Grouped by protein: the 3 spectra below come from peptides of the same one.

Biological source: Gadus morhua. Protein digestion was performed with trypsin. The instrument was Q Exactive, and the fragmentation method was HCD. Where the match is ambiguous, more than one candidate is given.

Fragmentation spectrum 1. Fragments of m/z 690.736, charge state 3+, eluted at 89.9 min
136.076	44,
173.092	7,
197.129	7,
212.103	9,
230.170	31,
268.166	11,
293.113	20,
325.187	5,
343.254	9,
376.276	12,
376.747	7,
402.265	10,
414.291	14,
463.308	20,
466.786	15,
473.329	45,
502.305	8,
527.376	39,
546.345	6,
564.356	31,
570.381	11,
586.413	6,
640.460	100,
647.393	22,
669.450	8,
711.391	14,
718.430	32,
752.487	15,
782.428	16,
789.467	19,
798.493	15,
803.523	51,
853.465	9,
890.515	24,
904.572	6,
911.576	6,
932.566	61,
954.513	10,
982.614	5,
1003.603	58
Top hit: (tmt)-LALLYEAITAAM(ox)TK(tmt)S
Confidence in the match: confident
Marked peaks: 136.076 = imm. Y | 173.092 = TA internal | 230.170 = intact tag | 293.113 = YE internal | 343.254 = b1 | 414.291 = b2 | 463.308 = y2 | 527.376 = b3 | 546.345 = y3-H2O | 564.356 = y3 | 640.460 = b4 | 647.393 = y4-CH4SO | 711.391 = y4 | 718.430 = y5-CH4SO | 782.428 = y5 | 789.467 = y6-CH4SO | 803.523 = b5 | 853.465 = y6 | 890.515 = y7-CH4SO | 904.572 = a6 | 932.566 = b6 | 954.513 = y7 | 1003.603 = b7

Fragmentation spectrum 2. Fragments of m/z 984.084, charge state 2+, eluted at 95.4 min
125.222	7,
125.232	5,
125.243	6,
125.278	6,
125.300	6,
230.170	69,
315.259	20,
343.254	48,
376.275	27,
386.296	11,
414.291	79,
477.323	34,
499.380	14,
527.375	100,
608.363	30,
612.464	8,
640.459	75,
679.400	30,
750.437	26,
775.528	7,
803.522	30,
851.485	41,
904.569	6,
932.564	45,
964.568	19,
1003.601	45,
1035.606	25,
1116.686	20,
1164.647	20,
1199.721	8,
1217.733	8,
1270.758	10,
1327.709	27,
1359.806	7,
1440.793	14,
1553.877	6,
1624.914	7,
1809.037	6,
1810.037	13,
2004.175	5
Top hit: (tmt)-LALLYEAITAAMTK(tmt)
Confidence in the match: confident
Marked peaks: 230.170 = intact tag | 315.259 = a1 | 343.254 = b1 | 376.275 = y1 | 386.296 = a2 | 414.291 = b2 | 477.323 = y2 | 499.380 = a3 | 527.375 = b3 | 608.363 = y3 | 612.464 = a4 | 640.459 = b4 | 679.400 = y4 | 750.437 = y5 | 775.528 = a5 | 803.522 = b5 | 851.485 = y6 | 904.569 = a6 | 932.564 = b6 | 964.568 = y7 | 1003.601 = b7 | 1035.606 = y8 | 1116.686 = b8 | 1164.647 = y9 | 1199.721 = b9-H2O | 1217.733 = b9 | 1270.758 = b10-H2O | 1327.709 = y10 | 1359.806 = b11 | 1440.793 = y11 | 1553.877 = y12 | 1624.914 = y13

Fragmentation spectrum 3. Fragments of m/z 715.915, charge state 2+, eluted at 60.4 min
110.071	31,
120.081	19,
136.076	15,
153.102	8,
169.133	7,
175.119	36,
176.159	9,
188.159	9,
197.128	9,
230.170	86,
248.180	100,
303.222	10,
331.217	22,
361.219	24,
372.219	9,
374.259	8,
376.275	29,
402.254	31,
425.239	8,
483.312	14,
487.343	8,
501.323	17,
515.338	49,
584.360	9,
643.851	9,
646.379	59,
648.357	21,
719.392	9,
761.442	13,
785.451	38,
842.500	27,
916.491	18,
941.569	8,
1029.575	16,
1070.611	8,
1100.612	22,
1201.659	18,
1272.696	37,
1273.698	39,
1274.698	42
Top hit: (tmt)-TALMPVVESVR
Confidence in the match: confident
Marked peaks: 169.133 = PV-CO internal | 175.119 = y1 | 197.128 = PV internal | 230.170 = intact tag | 303.222 = a1 | 331.217 = b1 | 361.219 = y3 | 374.259 = a2 | 402.254 = b2 | 425.239 = PVVE internal | 487.343 = a3 | 515.338 = b3 | 646.379 = b4 | 785.451 = y7 | 842.500 = b6 | 916.491 = y8 | 941.569 = b7 | 1029.575 = y9 | 1070.611 = b8 | 1100.612 = y10

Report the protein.
Apolipoprotein A-I (A0A8C4Z1V4).

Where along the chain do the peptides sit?
TALMPVVESVR (213-223), LALLYEAITAAMTK (293-306), LALLYEAITAAMTKS (293-307).

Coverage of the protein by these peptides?
The coverage comes to 26 of 307 residues, or 8%.